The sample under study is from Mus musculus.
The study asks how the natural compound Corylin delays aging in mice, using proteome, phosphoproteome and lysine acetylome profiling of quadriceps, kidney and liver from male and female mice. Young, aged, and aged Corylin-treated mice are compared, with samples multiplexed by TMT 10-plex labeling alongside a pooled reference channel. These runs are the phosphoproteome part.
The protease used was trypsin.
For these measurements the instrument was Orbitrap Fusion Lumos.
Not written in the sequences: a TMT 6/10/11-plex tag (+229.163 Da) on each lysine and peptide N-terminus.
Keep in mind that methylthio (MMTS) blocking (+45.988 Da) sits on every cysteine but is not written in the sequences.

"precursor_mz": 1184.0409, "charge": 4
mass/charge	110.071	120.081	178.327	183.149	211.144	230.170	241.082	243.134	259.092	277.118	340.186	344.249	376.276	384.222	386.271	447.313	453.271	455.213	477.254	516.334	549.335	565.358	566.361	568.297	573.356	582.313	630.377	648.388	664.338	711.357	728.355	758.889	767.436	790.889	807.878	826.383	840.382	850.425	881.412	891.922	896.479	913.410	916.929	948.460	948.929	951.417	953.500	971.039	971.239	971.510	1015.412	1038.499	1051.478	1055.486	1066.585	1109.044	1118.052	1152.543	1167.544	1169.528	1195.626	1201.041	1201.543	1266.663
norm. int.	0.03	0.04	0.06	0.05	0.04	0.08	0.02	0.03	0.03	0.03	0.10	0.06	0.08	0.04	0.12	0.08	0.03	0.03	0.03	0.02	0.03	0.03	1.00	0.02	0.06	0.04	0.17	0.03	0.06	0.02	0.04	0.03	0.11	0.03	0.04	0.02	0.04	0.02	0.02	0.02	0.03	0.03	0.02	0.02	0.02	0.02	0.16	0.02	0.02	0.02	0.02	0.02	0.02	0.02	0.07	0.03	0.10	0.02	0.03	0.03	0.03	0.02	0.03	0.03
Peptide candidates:
- RPT(ph)PPASGNEM(ox)TNFAFELDPLELEEEEAELGEHGGS(ph)AK - high, 90%
Elemental formula: C192[13C]8H310N48[15N]2O76P2S
Share of listed intensity explained: 82%
Bond coverage: 9 of 37
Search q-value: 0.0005
Order not fixed by the main ion series: P2-T3, P4-F14, F16-D19, P20-L30, G31-H33, G34-S36
Peak assignments:
mz,ion
566.361,b3-98
630.377,y5-98
953.500,y8-98
386.271,b1
767.436,y6-98
1118.052,y19-98^2
340.186,int. PLE
230.170,cleaved tag
376.276,y1
447.313,y2
1066.585,y9-98
664.338,b3
573.356,y4-98
183.149,int. PL-28
384.222,y6-98^2
728.355,y5
211.144,int. PL
120.081,immonium F
582.313,int. PLELE
455.213,int. ELDP
1266.663,y11-98
1201.543,b19^2 isotope
277.118,int. FE
1195.626,y10-98
453.271,int. PLEL
896.479,y7-98
259.092,int. EE
913.410,b14^2
790.889,b13-98^2
243.134,int. EL
110.071,immonium H
477.254,y8-98^2
1051.478,y8
516.334,y3-98
711.357,int. PLELEE
948.460,y16-98^2
241.082,int. EE-18
948.929,b15^2
891.922,y15-98^2
1201.041,b19^2